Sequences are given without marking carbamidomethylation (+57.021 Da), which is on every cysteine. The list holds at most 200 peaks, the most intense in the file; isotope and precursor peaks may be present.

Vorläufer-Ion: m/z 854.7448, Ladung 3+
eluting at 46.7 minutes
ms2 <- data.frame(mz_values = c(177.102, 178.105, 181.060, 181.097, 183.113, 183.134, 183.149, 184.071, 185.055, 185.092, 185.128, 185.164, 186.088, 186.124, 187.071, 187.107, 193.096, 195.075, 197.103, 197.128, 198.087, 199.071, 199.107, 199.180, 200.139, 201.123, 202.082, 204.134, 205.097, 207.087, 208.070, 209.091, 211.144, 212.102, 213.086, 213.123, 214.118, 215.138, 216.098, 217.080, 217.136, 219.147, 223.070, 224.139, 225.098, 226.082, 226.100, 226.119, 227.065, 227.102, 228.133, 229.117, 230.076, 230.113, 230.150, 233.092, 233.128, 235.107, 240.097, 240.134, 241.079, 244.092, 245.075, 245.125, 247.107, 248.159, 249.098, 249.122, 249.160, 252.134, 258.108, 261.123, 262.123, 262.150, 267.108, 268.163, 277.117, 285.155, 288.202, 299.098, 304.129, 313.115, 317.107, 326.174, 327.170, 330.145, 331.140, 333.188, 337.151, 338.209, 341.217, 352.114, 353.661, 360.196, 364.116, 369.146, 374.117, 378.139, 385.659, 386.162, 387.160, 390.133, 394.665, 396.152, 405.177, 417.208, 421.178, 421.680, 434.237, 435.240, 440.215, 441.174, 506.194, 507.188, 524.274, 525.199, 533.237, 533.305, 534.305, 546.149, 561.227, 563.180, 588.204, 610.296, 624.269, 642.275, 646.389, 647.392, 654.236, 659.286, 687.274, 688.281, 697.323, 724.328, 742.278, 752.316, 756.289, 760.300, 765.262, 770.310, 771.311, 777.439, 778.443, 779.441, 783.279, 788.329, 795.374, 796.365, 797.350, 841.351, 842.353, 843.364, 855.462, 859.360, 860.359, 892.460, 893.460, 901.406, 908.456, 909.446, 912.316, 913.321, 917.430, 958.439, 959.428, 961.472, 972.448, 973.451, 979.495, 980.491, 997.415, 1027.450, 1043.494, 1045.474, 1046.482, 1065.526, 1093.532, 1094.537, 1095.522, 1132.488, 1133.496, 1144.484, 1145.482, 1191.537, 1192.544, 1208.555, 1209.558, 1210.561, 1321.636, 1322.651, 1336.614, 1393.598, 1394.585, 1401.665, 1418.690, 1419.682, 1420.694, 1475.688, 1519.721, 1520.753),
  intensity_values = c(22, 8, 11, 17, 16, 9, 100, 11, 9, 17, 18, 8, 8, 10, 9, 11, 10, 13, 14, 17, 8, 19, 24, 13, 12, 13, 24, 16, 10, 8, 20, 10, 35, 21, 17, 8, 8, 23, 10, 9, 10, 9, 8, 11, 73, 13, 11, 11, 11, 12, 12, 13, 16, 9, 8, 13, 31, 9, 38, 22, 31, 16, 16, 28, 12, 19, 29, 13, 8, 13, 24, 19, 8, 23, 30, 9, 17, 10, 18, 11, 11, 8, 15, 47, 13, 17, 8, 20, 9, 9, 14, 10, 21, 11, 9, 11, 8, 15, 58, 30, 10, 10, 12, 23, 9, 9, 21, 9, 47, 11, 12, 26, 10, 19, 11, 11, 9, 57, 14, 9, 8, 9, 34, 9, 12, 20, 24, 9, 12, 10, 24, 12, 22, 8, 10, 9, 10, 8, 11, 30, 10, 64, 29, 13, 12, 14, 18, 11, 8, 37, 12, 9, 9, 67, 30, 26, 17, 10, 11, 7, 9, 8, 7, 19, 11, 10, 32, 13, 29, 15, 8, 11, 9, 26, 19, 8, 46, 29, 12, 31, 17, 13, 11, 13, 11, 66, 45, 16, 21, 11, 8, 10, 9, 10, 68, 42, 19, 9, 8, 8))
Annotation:
| m/z | ion |
|---|---|
| 181.10 | internal TP-H2O |
| 183.11 | internal VT-H2O |
| 183.15 | internal PI-CO |
| 184.07 | internal NS-H2O |
| 185.13 | internal AI |
| 197.10 | a(2) |
| 199.07 | internal TD-H2O |
| 199.11 | internal TP |
| 201.12 | internal VT |
| 202.08 | internal NS |
| 207.09 | b(2)-H2O |
| 211.14 | internal PI |
| 217.08 | internal TD |
| 225.10 | b(2) |
| 226.10 | b(2) isotope |
| 229.12 | internal ID |
| 230.08 | internal DN |
| 245.13 | y(2)-NH3 |
| 262.15 | y(2) |
| 299.10 | internal DNS-H2O |
| 317.11 | internal DNS |
| 333.19 | y(3) |
| 364.12 | internal TDM[+15.9949] |
| 385.66 | b(7)-H2O^2+ |
| 386.16 | b(7)-H2O^2+ isotope |
| 394.67 | b(7)^2+ |
| 417.21 | y(4)-NH3 |
| 421.18 | b(8)-H2O^2+ |
| 421.68 | b(8)-H2O^2+ isotope |
| 434.24 | y(4) |
| 435.24 | y(4) isotope |
| 440.22 | internal PIDN |
| 441.17 | b(4) |
| 533.31 | y(5) |
| 534.31 | y(5) isotope |
| 588.20 | b(5) |
| 642.28 | internal PIDNSD |
| 646.39 | y(6) |
| 647.39 | y(6) isotope |
| 659.29 | a(6) |
| 687.27 | b(6) |
| 688.28 | b(6) isotope |
| 724.33 | b(7)-CH4SO |
| 770.31 | b(7)-H2O |
| 771.31 | b(7)-H2O isotope |
| 777.44 | y(7) |
| 778.44 | y(7) isotope |
| 779.44 | y(7) 2nd isotope |
| 788.33 | b(7) |
| 841.35 | b(8)-H2O |
| 842.35 | b(8)-H2O isotope |
| 843.36 | b(8)-H2O 2nd isotope |
| 859.36 | b(8) |
| 860.36 | b(8) isotope |
| 892.46 | y(8) |
| 893.46 | y(8) isotope |
| 961.47 | y(9)-H2O |
| 972.45 | b(9) |
| 973.45 | b(9) isotope |
| 979.50 | y(9) |
| 980.49 | y(9) isotope |
| 1043.49 | b(10) |
| 1093.53 | y(10) |
| 1094.54 | y(10) isotope |
| 1191.54 | y(11)-NH3 |
| 1192.54 | y(11)-NH3 isotope |
| 1208.56 | y(11) |
| 1209.56 | y(11) isotope |
| 1210.56 | y(11) 2nd isotope |
| 1321.64 | y(12) |
| 1322.65 | y(12) isotope |
| 1401.67 | y(13)-NH3 |
| 1418.69 | y(13) |
| 1419.68 | y(13) isotope |
| 1420.69 | y(13) 2nd isotope |
| 1519.72 | y(14) |
Candidate: SHTDM[+15.9949]VTAIATPIDNSDMIVTASR
Confidence: confident
Modified residues: oxidation on M5 | Chemical formula: C105H176N30O40S2 | Monoisotopic mass: 2561.2102 Da | Mass error: +0.9 ppm | Intensity explained: 53% | Bond coverage: 20 of 23 | Neutral mass: 2561.213 Da | Residues whose order the peaks leave open: S1-H2, T3-D4, S23-R24

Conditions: Peptides were generated by digestion with trypsin. Fragmented by HCD.